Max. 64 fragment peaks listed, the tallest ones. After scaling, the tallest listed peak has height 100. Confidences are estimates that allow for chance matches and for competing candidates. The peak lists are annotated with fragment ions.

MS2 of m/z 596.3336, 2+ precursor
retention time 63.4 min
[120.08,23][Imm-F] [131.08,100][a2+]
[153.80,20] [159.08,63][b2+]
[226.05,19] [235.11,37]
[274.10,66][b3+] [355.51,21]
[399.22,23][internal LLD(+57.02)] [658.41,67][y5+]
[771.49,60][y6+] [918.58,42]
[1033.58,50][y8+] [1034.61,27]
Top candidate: SADFLLD(+57.02)LLK
Confidence: 0.35

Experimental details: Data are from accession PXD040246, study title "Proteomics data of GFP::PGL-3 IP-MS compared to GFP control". Sampled organism(s): Caenorhabditis elegans. Protease for the digest: trypsin. Peptides were fragmented with HCD and the spectra were recorded on Orbitrap Exploris 480.